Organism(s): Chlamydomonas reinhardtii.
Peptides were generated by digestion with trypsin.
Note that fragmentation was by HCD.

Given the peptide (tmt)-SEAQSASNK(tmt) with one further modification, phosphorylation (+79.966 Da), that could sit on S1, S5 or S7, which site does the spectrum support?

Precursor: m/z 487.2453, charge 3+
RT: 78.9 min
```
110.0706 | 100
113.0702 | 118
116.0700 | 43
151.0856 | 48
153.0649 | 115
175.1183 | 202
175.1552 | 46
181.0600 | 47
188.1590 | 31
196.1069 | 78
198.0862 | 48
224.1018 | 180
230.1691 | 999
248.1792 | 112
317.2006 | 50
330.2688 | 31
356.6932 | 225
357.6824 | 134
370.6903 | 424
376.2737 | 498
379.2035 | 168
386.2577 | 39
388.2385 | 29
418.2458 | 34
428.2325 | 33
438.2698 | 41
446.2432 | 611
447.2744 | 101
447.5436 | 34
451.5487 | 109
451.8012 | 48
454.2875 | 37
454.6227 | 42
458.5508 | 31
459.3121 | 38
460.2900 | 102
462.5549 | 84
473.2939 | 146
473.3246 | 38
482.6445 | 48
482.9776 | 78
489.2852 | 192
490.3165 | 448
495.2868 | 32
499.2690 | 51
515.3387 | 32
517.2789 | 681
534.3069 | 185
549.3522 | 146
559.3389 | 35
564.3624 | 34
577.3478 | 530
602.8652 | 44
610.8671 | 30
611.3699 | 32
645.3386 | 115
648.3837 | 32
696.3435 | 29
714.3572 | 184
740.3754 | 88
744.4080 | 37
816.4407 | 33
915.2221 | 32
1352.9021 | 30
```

Compatible with y3 at 577.3478 and y4 at 648.3837: S5. Not compatible: S7. Evidence: b2 at 446.2432, b3 at 517.2789 and b4 at 645.3386. Fits S5. Does not fit S1. The modification resides on S5; written in full, (tmt)-SEAQS(ph)ASNK(tmt).

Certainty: firm
What each peak is: 230.1691 tag ion; 517.2789 b3; 446.2432 b2; 577.3478 y3; 376.2737 y1; 490.3165 y2; 489.2852 a3; 714.3572 b5-H3PO4; 473.2939 y2-NH3; 645.3386 b4; 499.2690 b3-H2O; 317.2006 b1; 559.3389 y3-H2O; 418.2458 a2; 428.2325 b2-H2O; 648.3837 y4